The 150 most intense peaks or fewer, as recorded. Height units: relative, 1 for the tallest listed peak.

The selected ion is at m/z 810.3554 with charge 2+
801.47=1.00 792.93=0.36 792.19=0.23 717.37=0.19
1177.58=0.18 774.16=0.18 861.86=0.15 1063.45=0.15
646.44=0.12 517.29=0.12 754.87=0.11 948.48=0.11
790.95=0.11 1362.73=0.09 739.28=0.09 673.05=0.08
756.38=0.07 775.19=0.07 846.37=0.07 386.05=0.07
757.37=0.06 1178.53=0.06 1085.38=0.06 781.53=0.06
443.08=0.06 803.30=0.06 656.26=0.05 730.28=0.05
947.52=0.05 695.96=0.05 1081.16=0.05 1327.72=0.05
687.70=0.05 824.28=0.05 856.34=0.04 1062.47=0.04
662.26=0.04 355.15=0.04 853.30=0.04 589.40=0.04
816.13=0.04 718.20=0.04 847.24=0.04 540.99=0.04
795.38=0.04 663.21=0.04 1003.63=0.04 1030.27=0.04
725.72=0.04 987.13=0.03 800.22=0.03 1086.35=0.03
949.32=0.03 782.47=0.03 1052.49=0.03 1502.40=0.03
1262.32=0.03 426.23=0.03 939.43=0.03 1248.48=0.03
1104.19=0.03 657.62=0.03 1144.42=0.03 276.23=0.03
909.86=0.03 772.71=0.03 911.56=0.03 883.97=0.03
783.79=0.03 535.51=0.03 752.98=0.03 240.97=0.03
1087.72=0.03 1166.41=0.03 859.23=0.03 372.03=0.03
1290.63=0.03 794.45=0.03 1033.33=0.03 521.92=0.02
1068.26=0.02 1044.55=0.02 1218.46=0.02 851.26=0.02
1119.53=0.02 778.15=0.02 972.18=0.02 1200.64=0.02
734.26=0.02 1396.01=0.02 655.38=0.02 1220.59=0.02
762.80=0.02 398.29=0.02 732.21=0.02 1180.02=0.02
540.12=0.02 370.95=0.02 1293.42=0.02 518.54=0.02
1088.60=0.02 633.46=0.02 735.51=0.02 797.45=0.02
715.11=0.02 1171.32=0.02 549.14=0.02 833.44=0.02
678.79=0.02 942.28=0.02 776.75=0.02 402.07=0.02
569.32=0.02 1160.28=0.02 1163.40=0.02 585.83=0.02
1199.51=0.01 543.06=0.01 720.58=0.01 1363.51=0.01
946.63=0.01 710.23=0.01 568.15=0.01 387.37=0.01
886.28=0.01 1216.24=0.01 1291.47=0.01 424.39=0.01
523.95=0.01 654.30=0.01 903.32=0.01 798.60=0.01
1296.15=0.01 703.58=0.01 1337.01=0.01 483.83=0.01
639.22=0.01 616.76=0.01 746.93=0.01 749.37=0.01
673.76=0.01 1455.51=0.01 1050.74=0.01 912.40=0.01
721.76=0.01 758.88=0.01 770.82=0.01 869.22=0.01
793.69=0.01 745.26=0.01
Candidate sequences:
1. QENADDTEAELQEK, secure
Modified residues: none
Theoretical neutral mass: 1618.6958 Da
Share of listed intensity explained: 40%
Bond coverage: 10 of 13
Protein match: Uncharacterized protein (KP509_34G055000, A0A8T2QK62)
Protein's organism: Ceratopteris richardii
Measured neutral mass: 1618.696 Da
Stretches of unproven order: Q1-E2, L11-Q12, E13-K14
Annotation: y_2 at 276.23, y_4 at 517.29, y_5 at 646.44, y_6 at 717.37, y_7 at 846.37, y_8 at 947.52, y_9 at 1062.47, y_10 at 1177.58, y_11 at 1248.48, y_12 at 1362.73, b_3 at 372.03, b_4 at 443.08, b_7 at 774.16, y_9-H2O at 1044.55, b_2-NH3 at 240.97, b_3-NH3 at 355.15, b_4-NH3 at 426.23, b_6-NH3 at 656.26, b_7-H2O at 756.38, b_10-H2O at 1085.38, b_6 or y_12-H2O^2 at 673.05, prec-H2O^2 at 801.47, y_6 13C at 718.20, b_7 13C at 775.19, y_7 13C at 847.24, y_10 13C at 1178.53

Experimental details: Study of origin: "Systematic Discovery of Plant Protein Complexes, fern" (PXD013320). In terms of species, the sample is from Ceratopteris richardii. Frozen fronds powdered, extracted in Tris/NaCl/NP40 buffer, fractionated by SEC (BioSep SEC-s4000), SP3 bead digestion with trypsin, C18 desalting, Orbitrap Fusion data-dependent CID, 75 min gradient. Sample details: run type: fraction series; material: frond extract; extract: native extract, size exclusion chromatography. Digestion of the proteins employed trypsin. Run on Orbitrap Fusion. Fragment masses are of low resolution, good to about 0.5 m/z.